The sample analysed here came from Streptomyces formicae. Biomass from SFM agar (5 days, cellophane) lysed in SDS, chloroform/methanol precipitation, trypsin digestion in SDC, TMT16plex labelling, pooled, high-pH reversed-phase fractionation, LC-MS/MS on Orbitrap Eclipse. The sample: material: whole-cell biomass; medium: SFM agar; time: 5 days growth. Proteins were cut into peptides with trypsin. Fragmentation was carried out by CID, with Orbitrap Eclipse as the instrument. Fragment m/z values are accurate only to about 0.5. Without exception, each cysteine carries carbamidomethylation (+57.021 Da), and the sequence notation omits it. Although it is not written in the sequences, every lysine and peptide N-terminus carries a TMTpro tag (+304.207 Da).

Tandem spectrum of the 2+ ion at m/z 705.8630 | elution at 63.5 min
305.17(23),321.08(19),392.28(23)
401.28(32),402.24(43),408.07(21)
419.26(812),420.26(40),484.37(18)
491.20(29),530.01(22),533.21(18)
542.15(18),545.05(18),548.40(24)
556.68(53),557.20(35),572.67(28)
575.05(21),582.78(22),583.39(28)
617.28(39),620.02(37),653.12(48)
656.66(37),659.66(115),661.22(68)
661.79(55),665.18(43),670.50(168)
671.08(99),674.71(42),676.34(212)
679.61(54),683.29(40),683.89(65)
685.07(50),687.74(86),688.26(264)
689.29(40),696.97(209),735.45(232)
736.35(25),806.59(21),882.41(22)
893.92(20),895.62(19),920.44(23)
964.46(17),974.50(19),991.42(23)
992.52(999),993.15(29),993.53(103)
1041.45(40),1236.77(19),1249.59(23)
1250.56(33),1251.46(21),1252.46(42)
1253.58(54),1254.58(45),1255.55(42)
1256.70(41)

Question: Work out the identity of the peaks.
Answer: 305.17 (y2-NH3) | 392.28 (b1) | 401.28 (y3-H2O) | 402.24 (y3-NH3) | 419.26 (y3) | 420.26 (y3 M+1) | 491.20 (b2) | 676.34 (y6) | 696.97 (precursor-H2O²⁺) | 735.45 (b4) | 736.35 (b4 M+1) | 806.59 (b5) | 920.44 (y8) | 974.50 (b7-H2O) | 992.52 (b7) | 1236.77 (b9)

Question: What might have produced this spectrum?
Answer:
1. SVEDAADPFR (99%)

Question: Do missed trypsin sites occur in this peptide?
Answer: None present.

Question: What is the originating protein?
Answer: N5-carboxyaminoimidazole ribonucleotide synthase (purK, A0A291Q8W7), residues 180 to 189.

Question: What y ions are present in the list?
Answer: y3, y6 and y8.

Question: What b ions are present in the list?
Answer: b1, b2, b4, b5, b7 and b9.